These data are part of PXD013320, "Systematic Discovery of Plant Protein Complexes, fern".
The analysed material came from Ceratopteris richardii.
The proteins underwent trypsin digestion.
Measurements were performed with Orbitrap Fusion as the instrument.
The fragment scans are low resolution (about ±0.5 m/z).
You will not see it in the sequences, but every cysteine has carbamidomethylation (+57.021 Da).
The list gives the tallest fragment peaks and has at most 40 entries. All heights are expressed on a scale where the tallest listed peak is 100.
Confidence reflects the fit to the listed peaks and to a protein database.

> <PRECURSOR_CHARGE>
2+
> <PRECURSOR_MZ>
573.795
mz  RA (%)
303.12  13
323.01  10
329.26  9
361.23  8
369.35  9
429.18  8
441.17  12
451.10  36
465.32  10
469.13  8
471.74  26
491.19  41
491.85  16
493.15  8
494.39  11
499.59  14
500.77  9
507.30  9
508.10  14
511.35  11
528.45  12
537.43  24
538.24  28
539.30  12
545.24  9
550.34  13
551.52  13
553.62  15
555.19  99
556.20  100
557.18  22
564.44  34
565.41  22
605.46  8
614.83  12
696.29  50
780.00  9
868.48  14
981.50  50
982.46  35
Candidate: SFFSQVTAIF 0.99
Mods: none
Formula: C56H79N11O15
Cleavages seen: 5 of 9
From protein: NAD(P)-binding domain-containing protein (KP509_09G003700, A0A8T2TXJ9)
Stretches of unproven order: S1-S4, T7-A8
Ion assignments:
981.50  b9
696.29  b6
451.10  b4-H2O or y4
982.46  b9 M+1
564.44  precursor-H2O 2+
868.48  b8
550.34  y5
441.17  a4
469.13  b4